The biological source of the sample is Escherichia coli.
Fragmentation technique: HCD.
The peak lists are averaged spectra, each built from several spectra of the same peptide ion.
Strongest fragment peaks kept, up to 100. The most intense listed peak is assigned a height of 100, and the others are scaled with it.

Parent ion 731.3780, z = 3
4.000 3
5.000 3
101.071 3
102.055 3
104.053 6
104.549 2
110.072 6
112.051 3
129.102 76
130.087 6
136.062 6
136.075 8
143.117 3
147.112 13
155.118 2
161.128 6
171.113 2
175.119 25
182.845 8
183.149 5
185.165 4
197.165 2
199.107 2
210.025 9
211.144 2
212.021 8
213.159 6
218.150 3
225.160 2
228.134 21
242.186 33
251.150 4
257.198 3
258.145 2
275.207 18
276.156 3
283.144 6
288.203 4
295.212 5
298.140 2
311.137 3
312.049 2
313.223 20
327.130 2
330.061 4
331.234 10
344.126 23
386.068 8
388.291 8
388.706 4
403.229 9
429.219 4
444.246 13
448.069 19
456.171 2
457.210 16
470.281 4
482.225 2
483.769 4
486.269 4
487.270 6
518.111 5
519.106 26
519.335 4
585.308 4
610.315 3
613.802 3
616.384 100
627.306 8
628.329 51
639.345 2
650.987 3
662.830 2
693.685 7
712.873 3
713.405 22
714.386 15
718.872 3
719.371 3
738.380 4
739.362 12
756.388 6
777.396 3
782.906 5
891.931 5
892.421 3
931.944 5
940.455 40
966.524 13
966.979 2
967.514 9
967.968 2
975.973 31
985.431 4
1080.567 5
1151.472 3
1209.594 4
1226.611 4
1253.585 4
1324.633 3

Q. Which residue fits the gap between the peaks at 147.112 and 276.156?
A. The gap comes to 129.044. The residue that fits is glutamate (E), residue mass 129.043.

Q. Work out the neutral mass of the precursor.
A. 2191.112 Da; that is (m/z − 1.00728) times 3.

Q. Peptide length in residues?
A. Length: 20 residues.

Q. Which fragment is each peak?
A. 101.071: Q immonium; 102.055: E immonium; 129.102: y1-H2O; 130.087: y1-NH3; 147.112: y1; 225.160: b2-NH3; 242.186: b2; 258.145: y2-H2O; 276.156: y2; 283.144: int APN; 295.212: b3-H2O; 298.140: int PAE; 313.223: b3; 327.130: int PND; 444.246: y4; 456.171: int PNDE; 482.225: int PSPAE; 483.769: y9(2+); 610.315: y6-H2O; 613.802: b11(2+); 627.306: y17(3+); 628.329: y6; 639.345: b6; 650.987: y18(3+); 693.685: y19(3+); 712.873: y13(2+); 718.872: b13(2+); 719.371: b13(2+) 13C; 738.380: y7-H2O; 739.362: y7-NH3; 756.388: y7; 777.396: y14(2+); 782.906: b14(2+); 891.931: y16(2+); 892.421: y16(2+) 13C; 931.944: y17-NH3(2+); 940.455: y17(2+); 966.524: y9; 967.514: y9 13C; 975.973: y18(2+); 1080.567: y10; 1226.611: b11

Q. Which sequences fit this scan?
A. LKAPNDESKENPLQPSPAEK (0.99)